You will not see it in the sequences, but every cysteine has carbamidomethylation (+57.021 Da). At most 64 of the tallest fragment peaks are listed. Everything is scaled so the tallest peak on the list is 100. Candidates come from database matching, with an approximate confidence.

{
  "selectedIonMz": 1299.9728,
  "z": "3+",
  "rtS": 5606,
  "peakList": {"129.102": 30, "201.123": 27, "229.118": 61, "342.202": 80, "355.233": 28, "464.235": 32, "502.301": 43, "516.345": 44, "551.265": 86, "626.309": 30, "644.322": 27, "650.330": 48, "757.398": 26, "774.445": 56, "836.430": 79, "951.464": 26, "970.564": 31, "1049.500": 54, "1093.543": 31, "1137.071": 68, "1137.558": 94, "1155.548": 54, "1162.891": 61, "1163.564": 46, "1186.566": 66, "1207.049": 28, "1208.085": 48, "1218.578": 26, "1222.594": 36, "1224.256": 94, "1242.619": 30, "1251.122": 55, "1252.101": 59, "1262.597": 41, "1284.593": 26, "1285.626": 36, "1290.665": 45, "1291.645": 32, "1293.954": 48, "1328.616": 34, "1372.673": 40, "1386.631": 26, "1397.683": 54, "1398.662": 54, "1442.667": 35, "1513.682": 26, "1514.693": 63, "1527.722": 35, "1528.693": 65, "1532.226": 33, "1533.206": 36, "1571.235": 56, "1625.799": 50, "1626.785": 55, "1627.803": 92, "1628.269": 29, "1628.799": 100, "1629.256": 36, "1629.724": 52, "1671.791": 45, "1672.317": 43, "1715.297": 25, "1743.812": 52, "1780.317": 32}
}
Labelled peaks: y1-H2O at 129.102; a2 at 201.123; b2 at 229.118; b3 at 342.202; y4 at 464.235; y5 at 551.265; b7-H2O at 626.309; b7 at 644.322; y6 at 650.330; b8 at 757.398; y8 at 836.430; y9 at 951.464; y19^2 at 1049.500; b22^2 at 1137.071; y11-H2O at 1137.558; y11 at 1155.548; y22^2 at 1207.049; b24-NH3^2 at 1242.619; b24^2 at 1251.122; y12 at 1284.593; precursor-H2O^3 at 1293.954; y24^2 at 1328.616; y13 at 1397.683; y26^2 at 1442.667; y28^2 at 1527.722; y29^2 at 1571.235; y15 at 1625.799; y30^2 at 1627.803
Putative peptide: IDLAGSSLSGILDKDLSDRSNDIDLEGFDSVVSSTEK (99%)
Modifications: none
Molecular formula: C164H269N43O66
Monoisotopic mass: 3896.9015 Da
Source protein: SH3 domain-containing kinase-binding protein 1 (SH3KBP1, Q96B97)
Taxon: Homo sapiens
Measured neutral mass: 3896.897 Da
Residues the ladder does not order: I1-D2, A4-S7, G10-I11, L12-D13, K14-D15, L16-D18, R19-D22, I23-D24, G27-F28, S30-V31, S34-K37

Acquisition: Organism: Homo sapiens. Experimental condition: extract: whole proteome; method: triplex SILAC (light/medium/heavy), basic reversed-phase fractionation, Q Exactive; silac mix: light lenalidomide 1 uM, medium lenalidomide 10 uM, heavy DMSO; fraction: 11. Digestion: trypsin. The fragmentation method was HCD.